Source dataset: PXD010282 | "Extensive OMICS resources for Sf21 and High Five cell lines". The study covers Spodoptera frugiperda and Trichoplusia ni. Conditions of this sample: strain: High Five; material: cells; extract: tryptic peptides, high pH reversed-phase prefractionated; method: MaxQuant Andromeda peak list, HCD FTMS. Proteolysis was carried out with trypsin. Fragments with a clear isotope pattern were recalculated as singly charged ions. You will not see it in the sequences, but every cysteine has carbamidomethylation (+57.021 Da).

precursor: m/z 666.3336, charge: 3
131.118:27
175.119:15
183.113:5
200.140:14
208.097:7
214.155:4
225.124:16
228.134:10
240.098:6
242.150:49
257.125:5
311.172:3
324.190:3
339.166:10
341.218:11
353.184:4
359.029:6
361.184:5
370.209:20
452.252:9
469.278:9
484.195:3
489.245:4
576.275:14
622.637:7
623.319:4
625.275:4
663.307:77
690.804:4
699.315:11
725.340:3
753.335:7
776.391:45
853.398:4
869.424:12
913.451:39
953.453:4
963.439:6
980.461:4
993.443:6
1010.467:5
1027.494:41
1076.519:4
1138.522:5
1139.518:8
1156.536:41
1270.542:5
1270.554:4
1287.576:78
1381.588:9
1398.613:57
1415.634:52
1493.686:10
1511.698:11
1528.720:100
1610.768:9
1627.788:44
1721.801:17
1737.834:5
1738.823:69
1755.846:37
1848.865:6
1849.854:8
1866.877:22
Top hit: LQQVLQMENHISSQADR
Assignment confidence: 0.99
Modified residues: none
Monoisotopic mass: 1995.9796 Da
Share of listed intensity explained: 84%
Bond coverage: 14 of 16
Precursor neutral mass: 1995.979 Da
Matched peaks:
175.119 y1
200.140 int(QV-CO)
214.155 a2
225.124 b2-NH3
228.134 int(QV)
242.150 b2
257.125 int(QQ)
341.218 int(QVL)
353.184 b3-NH3
361.184 y3
370.209 b3
452.252 b4-NH3
469.278 b4
489.245 y4
576.275 y5
663.307 y6
699.315 y12-H2O++
776.391 y7
869.424 y15-H2O++
913.451 y8
1010.467 y9-NH3
1027.494 y9
1138.522 y10-H2O
1139.518 y10-NH3
1156.536 y10
1270.542 y11-NH3
1287.576 y11
1398.613 y12-NH3
1415.634 y12
1511.698 y13-NH3
1528.720 y13
1610.768 y14-NH3
1627.788 y14
1737.834 y15-H2O
1738.823 y15-NH3
1755.846 y15
1866.877 y16-NH3